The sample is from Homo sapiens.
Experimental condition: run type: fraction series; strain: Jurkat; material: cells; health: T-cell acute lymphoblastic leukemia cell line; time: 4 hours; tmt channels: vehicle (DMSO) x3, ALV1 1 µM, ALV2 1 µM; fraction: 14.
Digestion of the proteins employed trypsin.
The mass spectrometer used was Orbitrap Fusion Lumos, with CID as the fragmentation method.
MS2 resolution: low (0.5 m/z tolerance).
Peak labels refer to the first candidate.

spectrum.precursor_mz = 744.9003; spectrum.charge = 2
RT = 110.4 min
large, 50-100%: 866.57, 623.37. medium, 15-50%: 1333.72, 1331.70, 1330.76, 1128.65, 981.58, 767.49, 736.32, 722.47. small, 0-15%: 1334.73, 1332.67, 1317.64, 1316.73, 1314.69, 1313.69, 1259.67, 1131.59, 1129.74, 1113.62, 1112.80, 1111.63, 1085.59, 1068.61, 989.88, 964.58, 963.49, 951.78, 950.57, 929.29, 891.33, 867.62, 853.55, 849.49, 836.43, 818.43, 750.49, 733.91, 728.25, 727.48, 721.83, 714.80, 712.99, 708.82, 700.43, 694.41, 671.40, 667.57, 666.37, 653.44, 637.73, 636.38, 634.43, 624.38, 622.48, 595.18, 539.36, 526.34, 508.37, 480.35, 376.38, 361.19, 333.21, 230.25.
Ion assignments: 376.38 y1, 539.36 y2, 653.44 y3, 767.49 y4, 866.57 y5, 981.58 y6, 1128.65 y7, 361.19 b1, 508.37 b2, 623.37 b3, 722.47 b4, 836.43 b5, 950.57 b6, 1113.62 b7, 636.38 y3-NH3, 750.49 y4-NH3, 849.49 y5-NH3, 963.49 y6-H2O, 1111.63 y7-NH3, 818.43 b5-H2O, 333.21 a1, 480.35 a2, 694.41 a4, 1085.59 a7, 736.32 prec-H2O 2+, 624.38 b3 13C, 867.62 y5 13C, 1129.74 y7 13C
Candidates, best first: {"(tmt)-MFDVNNYK(tmt)": "very high"}
PTMs: a TMT 6/10/11-plex tag on the N-terminus and a TMT 6/10/11-plex tag on K8 | Molecular formula: C62[13C]8H107N13[15N]2O18S | Error: +0.8 ppm | Matched intensity: 68% | Bond coverage: 7 of 7 | Source protein: Transcription termination factor 1 (TTF1, Q15361) | Location: 610-617 | Species: Homo sapiens | Observed mass: 1487.786 Da | Residues whose order the peaks leave open: none